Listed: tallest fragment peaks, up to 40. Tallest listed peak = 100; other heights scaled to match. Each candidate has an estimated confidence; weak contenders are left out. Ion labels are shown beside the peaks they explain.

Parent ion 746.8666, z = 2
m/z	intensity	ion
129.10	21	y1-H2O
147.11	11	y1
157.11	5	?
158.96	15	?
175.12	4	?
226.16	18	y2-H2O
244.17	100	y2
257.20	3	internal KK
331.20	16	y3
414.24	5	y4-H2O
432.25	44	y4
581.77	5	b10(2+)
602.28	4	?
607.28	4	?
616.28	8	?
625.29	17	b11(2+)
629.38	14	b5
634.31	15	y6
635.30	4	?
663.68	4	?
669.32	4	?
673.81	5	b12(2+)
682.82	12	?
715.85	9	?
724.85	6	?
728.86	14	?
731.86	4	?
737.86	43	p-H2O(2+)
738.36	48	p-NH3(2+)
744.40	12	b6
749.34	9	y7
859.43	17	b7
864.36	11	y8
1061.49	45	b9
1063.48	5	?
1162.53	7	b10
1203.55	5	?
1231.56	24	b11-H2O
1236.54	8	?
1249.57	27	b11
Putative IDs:
  RKKTDDDSDTSPK, 0.99
Modified residues: none
Formula: C59H101N19O26
Calculated monoisotopic mass: 1491.7165 Da
Error: +1.4 ppm
Bonds covered: 7 of 12
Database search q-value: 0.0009

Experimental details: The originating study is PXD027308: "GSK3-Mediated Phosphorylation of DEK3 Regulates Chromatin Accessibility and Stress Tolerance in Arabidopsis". The sample derives from Arabidopsis thaliana. Conditions of this sample: material: seedling nuclei; time: 10 days old; genotype: DEK3 T313D-GFP (phospho-mimic); treatment: GFP immunoprecipitation; extract: anti-GFP pull-down of cross-linked nuclear extract. The proteins had been digested by trypsin. Acquired on Q Exactive with HCD.